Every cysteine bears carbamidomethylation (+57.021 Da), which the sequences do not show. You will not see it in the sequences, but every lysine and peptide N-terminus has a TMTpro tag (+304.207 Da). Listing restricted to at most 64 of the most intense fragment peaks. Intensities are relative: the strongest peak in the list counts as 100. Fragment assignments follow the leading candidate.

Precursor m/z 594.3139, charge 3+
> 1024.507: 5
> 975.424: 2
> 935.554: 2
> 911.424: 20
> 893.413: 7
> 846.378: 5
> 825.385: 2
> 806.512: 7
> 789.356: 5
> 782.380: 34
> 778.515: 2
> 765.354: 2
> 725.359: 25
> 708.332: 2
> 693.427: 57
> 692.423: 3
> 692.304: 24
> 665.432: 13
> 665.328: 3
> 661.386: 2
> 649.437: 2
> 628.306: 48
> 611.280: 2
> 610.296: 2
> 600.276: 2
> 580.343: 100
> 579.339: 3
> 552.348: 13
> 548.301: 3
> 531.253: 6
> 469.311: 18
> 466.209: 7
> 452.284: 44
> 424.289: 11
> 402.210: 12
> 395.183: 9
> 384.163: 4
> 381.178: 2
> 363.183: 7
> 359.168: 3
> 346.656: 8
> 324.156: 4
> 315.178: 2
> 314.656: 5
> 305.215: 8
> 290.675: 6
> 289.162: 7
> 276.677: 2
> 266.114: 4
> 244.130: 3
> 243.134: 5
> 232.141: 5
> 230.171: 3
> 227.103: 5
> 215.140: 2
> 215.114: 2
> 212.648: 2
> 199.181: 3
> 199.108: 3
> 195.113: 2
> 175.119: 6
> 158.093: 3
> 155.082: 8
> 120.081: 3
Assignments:
| m/z | ion |
|---|---|
| 120.081 | immonium F |
| 155.082 | internal GP |
| 158.093 | y1-NH3 |
| 175.119 | y1 |
| 195.113 | internal PP |
| 199.108 | internal PE-CO |
| 215.114 | y2-NH3 |
| 215.140 | internal LE-CO |
| 227.103 | internal PE |
| 232.141 | y2 |
| 243.134 | internal LE |
| 305.215 | intact tag |
| 314.656 | y6-CH4SO++ |
| 315.178 | y3-CH4SO |
| 324.156 | internal PPE |
| 346.656 | y6++ |
| 363.183 | y7-CH4SO++ |
| 381.178 | internal EGPP |
| 395.183 | y7++ |
| 402.210 | y4-CH4SO |
| 424.289 | a1 |
| 452.284 | b1 |
| 466.209 | y4 |
| 531.253 | y5-CH4SO |
| 552.348 | a2 |
| 580.343 | b2 |
| 628.306 | y6-CH4SO |
| 665.328 | y12++ |
| 665.432 | a3 |
| 692.304 | y6 |
| 693.427 | b3 |
| 725.359 | y7-CH4SO |
| 778.515 | a4 |
| 782.380 | y8-CH4SO |
| 789.356 | y7 |
| 806.512 | b4 |
| 846.378 | y8 |
| 911.424 | y9-CH4SO |
| 935.554 | b5 |
| 975.424 | y9 |
| 1024.507 | y10-CH4SO |
Candidate: FQLLEGPPESM[+15.9949]GR (99%)
Calculated monoisotopic mass: 1779.9150 Da | Mass error: +2.7 ppm | Share of listed intensity explained: 86% | From protein: Rab GDP dissociation inhibitor alpha (Gdi1, P50398) | Protein positions: 56-68 | Precursor neutral mass: 1779.920 Da | Order taken from the database: P8-E9, S10-M11

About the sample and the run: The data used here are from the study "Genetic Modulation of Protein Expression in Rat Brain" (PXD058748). Organism of origin: Rattus norvegicus. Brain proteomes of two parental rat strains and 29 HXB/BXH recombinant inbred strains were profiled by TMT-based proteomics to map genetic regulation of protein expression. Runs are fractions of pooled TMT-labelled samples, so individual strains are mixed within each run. Sample conditions: material: whole brain. enzyme=trypsin. Instrument and fragmentation method: Orbitrap Fusion, HCD.